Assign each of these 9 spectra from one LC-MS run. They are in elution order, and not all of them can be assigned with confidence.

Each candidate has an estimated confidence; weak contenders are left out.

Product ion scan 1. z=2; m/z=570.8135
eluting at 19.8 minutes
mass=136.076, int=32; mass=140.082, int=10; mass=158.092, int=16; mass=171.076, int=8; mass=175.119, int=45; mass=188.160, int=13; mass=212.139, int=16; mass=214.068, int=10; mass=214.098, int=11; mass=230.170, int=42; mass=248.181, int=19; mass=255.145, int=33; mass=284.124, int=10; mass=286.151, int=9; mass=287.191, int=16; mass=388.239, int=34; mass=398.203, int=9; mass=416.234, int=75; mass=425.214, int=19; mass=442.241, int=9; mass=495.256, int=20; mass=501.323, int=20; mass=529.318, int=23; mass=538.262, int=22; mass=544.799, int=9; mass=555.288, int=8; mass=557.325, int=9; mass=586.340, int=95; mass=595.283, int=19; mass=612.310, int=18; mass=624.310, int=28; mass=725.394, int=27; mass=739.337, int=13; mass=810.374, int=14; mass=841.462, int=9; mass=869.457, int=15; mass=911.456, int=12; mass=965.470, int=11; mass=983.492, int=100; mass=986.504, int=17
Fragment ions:
* 175.12 = y1+
* 442.24 = y4+
* 555.29 = y5+
* 612.31 = y6+
* 725.39 = y7+
* 287.19 = b1+
* 416.23 = b2+
* 529.32 = b3+
* 586.34 = b4+
* 869.46 = b7+
* 158.09 = y1-NH3+
* 255.15 = y2-NH3+
* 425.21 = y4-NH3+
* 538.26 = y5-NH3+
* 595.28 = y6-NH3+
* 388.24 = a2+
* 501.32 = a3+
* 841.46 = a7+
* 171.08 = GP(ox) internal
* 284.12 = GP(ox)P(ox) internal
* 230.17 = cleaved tag
Candidate peptides:
* (tmt)-GEIGP(ox)P(ox)GPR | likely, 75%

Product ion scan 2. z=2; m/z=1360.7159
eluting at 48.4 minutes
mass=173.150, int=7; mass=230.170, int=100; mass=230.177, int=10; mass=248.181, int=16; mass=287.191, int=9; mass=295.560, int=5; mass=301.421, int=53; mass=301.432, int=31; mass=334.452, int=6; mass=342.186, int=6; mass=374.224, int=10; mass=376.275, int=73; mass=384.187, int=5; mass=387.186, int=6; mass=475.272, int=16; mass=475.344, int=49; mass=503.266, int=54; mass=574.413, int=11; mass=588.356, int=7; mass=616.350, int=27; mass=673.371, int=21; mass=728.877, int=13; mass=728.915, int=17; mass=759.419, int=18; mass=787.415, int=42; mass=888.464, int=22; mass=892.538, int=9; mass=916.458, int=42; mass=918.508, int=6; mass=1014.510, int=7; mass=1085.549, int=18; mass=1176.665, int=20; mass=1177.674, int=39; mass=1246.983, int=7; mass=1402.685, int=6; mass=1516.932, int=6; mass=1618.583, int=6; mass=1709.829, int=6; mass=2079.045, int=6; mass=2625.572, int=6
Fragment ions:
* 376.28 = y1+
* 475.34 = y2+
* 574.41 = y3+
* 1176.67 = y9+
* 287.19 = b1+
* 374.22 = b2+
* 503.27 = b3+
* 616.35 = b4+
* 673.37 = b5+
* 787.42 = b6+
* 916.46 = b7+
* 1709.83 = b16-NH3+
* 475.27 = a3+
* 588.36 = a4+
* 759.42 = a6+
* 888.46 = a7+
* 384.19 = PASQ internal
* 387.19 = SELG internal
* 230.17 = cleaved tag
* 1177.67 = y9+ M+1
Candidate peptides:
* (tmt)-GSELGNEPASQTAAPSTTSEVVK(tmt) via the M+2 peak | very likely, 95%
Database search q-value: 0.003
From protein: Membrane-associated phosphatidylinositol transfer protein 1 (Pitpnm1, O35954)
Species: Mus musculus

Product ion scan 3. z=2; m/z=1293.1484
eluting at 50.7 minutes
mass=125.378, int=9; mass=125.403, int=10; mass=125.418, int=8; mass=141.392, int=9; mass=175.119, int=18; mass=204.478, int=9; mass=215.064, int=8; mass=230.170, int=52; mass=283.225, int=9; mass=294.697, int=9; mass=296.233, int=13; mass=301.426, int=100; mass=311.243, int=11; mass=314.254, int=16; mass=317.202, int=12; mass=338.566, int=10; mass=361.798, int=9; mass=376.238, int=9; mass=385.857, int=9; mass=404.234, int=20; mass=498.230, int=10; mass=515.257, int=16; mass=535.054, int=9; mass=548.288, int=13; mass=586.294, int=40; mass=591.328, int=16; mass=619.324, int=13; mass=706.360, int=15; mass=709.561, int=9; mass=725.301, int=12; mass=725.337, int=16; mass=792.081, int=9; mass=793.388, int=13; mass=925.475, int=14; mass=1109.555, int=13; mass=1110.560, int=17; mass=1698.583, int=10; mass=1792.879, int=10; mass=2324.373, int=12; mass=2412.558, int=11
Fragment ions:
* 175.12 = y1+
* 515.26 = y4+
* 586.29 = y5+
* 925.48 = y8+
* 1109.56 = y10+
* 317.20 = b1+
* 404.23 = b2+
* 548.29 = b4+
* 619.32 = b5+
* 706.36 = b6+
* 793.39 = b7+
* 498.23 = y4-NH3+
* 376.24 = a2+
* 591.33 = a5+
* 230.17 = cleaved tag
* 1110.56 = y10+ M+1
Candidate peptides:
* (tmt)-SSSGASSPLSAEGQPSPLEAPNER via the M+1 peak | very likely, 85%
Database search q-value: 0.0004
From protein: Kinesin-like protein KIF1A (Kif1a, P33173)
Species: Mus musculus

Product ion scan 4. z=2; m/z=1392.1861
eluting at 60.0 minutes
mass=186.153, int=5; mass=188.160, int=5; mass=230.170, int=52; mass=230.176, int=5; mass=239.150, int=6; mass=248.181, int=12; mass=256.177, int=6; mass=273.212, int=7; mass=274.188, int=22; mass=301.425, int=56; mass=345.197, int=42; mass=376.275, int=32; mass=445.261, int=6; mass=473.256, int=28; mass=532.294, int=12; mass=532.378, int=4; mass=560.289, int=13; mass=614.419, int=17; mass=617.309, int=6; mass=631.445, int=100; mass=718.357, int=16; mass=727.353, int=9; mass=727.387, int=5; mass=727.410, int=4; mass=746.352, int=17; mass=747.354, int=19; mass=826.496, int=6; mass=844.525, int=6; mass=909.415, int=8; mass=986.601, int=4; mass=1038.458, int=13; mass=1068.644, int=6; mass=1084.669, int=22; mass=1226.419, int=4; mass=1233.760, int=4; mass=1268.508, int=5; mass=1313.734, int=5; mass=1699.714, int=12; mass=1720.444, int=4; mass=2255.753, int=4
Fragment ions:
* 376.28 = y1+
* 532.38 = y2+
* 631.45 = y3+
* 1084.67 = y8+
* 1313.73 = y10+
* 345.20 = b1+
* 473.26 = b2+
* 560.29 = b3+
* 617.31 = b4+
* 746.35 = b5+
* 909.42 = b6+
* 1038.46 = b7+
* 614.42 = y3-NH3+
* 826.50 = y5-NH3+
* 445.26 = a2+
* 532.29 = a3+
* 718.36 = a5+
* 256.18 = VR internal
* 230.17 = cleaved tag
* 747.35 = b5+ M+1
Candidate peptides:
* (tmt)-DQSGEYEC(cam)SALNDVAAPDVRK(tmt) via the M+1 peak | likely, 70%
* (tmt)-DQSGEYEC(cam)SALN(deam)DVAAPDVRK(tmt) | long shot, 25%
Either deamidation, or the instrument picked a heavier isotope.
From protein: Opioid binding protein/cell adhesion molecule-like (Opcml, G5E8G3)
Species: Mus musculus

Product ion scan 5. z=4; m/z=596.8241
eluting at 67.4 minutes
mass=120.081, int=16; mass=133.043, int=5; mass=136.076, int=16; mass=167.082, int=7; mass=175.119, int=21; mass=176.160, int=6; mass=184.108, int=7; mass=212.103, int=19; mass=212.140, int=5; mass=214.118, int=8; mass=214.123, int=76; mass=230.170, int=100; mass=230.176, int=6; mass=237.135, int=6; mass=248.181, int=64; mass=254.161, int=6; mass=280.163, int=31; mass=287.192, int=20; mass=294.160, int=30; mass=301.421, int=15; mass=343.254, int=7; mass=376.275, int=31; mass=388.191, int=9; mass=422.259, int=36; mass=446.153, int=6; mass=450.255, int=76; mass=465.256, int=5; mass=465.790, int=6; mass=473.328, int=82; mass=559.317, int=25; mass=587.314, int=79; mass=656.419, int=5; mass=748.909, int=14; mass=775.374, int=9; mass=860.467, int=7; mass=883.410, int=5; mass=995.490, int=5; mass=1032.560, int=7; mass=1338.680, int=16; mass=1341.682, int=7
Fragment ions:
* 376.28 = y1+
* 473.33 = y2+
* 287.19 = b1+
* 450.26 = b2+
* 587.31 = b3+
* 294.16 = b3++
* 775.37 = b5+
* 388.19 = b5++
* 995.49 = b16-H2O++
* 422.26 = a2+
* 559.32 = a3+
* 184.11 = PN-CO internal
* 212.10 = PN internal
* 254.16 = PR internal
* 446.15 = PGMC(cam) internal
* 465.26 = PNPR internal
* 133.04 = imm. C(cam)
* 136.08 = imm. Y
* 230.17 = cleaved tag
Candidate peptides:
* (tmt)-GYHMGLPNPRPGMC(cam)LPK(tmt) via the M+1 peak | very likely, 85%
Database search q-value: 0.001
From protein: Semaphorin-7A (Sema7a, Q9QUR8)
Species: Mus musculus

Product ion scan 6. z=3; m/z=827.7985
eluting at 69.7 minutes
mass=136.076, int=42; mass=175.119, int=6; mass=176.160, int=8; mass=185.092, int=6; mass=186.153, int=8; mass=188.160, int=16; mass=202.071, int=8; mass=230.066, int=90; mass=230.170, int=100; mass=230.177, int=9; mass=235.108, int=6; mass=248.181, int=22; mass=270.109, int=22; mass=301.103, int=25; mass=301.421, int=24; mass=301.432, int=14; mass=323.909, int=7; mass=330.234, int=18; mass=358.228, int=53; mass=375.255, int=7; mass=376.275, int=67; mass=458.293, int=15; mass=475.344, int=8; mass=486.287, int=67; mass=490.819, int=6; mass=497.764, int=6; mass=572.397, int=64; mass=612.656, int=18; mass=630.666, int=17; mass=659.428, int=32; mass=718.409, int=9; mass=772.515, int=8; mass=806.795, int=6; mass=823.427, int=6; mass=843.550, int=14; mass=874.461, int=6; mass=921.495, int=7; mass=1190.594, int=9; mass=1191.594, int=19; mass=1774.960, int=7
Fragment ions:
* 376.28 = y1+
* 475.34 = y2+
* 572.40 = y3+
* 659.43 = y4+
* 772.52 = y5+
* 843.55 = y6+
* 358.23 = b1+
* 486.29 = b2+
* 874.46 = b5+
* 330.23 = a1+
* 458.29 = a2+
* 185.09 = PS internal
* 235.11 = YA internal
* 136.08 = imm. Y
* 230.17 = cleaved tag
Candidate peptides:
* (tmt)-QQPYQM(ox)RPSLYALSPVK(tmt) via the M+1 peak | likely, 80%
* (tmt)-QQPYQMRP(ox)SLYALSPVK(tmt) via the M+1 peak | long shot, 20%
The peaks do not settle the modification site.
From protein: Synaptopodin (Synpo, Q8CC35)
Species: Mus musculus

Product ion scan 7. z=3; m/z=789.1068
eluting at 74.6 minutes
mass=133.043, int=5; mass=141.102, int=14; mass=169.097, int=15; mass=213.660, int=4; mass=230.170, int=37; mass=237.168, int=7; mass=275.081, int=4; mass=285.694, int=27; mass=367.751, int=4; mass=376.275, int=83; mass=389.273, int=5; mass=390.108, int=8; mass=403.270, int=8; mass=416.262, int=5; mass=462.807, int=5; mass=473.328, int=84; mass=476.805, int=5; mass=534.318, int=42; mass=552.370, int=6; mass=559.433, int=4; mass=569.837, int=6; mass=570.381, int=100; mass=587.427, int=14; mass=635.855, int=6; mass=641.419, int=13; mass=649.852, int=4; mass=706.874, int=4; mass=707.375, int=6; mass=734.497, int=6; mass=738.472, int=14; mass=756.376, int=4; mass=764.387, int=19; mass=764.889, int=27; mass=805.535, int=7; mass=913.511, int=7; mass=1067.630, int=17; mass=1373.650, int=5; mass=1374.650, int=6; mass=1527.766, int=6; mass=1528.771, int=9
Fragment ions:
* 376.28 = y1+
* 473.33 = y2+
* 237.17 = y2++
* 570.38 = y3+
* 285.69 = y3++
* 641.42 = y4+
* 738.47 = y5+
* 587.43 = b1+
* 734.50 = b2+
* 367.75 = b2++
* 805.54 = b3+
* 403.27 = b3++
* 476.81 = b4++
* 1067.63 = b5+
* 534.32 = b5++
* 569.84 = b6++
* 649.85 = b7++
* 706.87 = b8++
* 1527.77 = b9+
* 764.39 = b9++
* 552.37 = y3-H2O+
* 559.43 = a1+
* 141.10 = PA-CO internal
* 169.10 = PA internal
* 275.08 = C(cam)N internal
* 390.11 = C(cam)ND internal
* 133.04 = imm. C(cam)
* 230.17 = cleaved tag
* 707.38 = b8++ M+1
* 764.89 = b9++ M+1
* 1528.77 = b9+ M+1
Candidate peptides:
* (tmt)-K(tmt)FAFDAC(cam)NDVPAPPK(tmt) via the M+1 peak | near certain, 99%
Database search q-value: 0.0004

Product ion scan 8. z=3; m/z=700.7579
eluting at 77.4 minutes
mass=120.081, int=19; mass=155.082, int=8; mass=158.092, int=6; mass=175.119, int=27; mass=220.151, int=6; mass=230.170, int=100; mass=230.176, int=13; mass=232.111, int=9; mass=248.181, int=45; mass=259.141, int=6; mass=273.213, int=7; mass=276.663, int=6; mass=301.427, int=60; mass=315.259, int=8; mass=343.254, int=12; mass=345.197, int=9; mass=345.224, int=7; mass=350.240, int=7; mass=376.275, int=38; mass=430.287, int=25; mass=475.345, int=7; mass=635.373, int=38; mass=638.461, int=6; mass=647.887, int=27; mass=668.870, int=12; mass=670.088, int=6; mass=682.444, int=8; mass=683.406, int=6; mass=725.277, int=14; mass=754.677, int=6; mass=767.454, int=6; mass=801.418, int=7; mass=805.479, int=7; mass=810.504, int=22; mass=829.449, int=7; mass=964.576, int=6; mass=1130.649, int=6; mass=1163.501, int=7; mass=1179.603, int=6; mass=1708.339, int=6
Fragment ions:
* 376.28 = y1+
* 475.35 = y2+
* 635.37 = y3+
* 805.48 = y5+
* 343.25 = b1+
* 430.29 = b2+
* 350.24 = b4++
* 647.89 = b10++
* 683.41 = b11++
* 682.44 = b4-NH3+
* 810.50 = b5-NH3+
* 964.58 = b7-NH3+
* 315.26 = a1+
* 230.17 = cleaved tag
Candidate peptides:
* (tmt)-LSLRQPGLAEAVC(cam)VK(tmt) via the M+1 peak | near certain, 99%
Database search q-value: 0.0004
From protein: Rho family-interacting cell polarization regulator 1 (Ripor1, Q68FE6)
Species: Mus musculus

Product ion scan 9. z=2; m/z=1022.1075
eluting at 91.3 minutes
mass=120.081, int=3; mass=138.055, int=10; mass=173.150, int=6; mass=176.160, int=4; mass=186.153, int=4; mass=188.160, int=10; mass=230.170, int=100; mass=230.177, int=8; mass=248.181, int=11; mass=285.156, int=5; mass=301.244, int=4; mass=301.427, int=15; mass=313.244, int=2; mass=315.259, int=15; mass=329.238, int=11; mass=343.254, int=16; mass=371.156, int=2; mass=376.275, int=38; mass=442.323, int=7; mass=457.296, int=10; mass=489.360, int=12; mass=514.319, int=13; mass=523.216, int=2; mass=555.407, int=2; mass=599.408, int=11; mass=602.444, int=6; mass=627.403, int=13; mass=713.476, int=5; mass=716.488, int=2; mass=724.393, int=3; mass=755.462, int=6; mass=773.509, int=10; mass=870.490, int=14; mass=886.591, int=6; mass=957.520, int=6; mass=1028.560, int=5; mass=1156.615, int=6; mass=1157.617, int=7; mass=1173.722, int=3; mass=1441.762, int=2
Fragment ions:
* 376.28 = y1+
* 489.36 = y2+
* 602.44 = y3+
* 716.49 = y4+
* 773.51 = y5+
* 886.59 = y6+
* 343.25 = b1+
* 457.30 = b2+
* 514.32 = b3+
* 627.40 = b4+
* 755.46 = b5+
* 870.49 = b6+
* 957.52 = b7+
* 1028.56 = b8+
* 1156.62 = b9+
* 315.26 = a1+
* 599.41 = a4+
* 285.16 = NGL internal
* 230.17 = cleaved tag
* 1157.62 = b9+ M+1
Candidate peptides:
* (tmt)-LNGLQDSAQLGNLLK(tmt) via the M+1 peak | near certain, 99%
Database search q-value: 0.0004
From protein: Protein phosphatase 1 regulatory subunit 37 (Ppp1r37, Q8BKR5)
Species: Mus musculus

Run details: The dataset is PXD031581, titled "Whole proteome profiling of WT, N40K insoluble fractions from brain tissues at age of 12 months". The biological source of the sample is Mus musculus. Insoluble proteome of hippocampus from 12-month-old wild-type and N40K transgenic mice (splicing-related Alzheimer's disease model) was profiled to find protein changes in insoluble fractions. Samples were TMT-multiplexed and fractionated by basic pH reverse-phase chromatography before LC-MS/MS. Sample conditions: run type: fraction series; material: hippocampus; time: 12 months of age; extract: RIPA-insoluble fraction (8 M urea, 2% SDS); tmt mix: wild type and N40K transgenic; fraction: 25. Peptides were produced with trypsin as the protease. For these measurements the instrument was Q Exactive HF and fragmentation was done by HCD.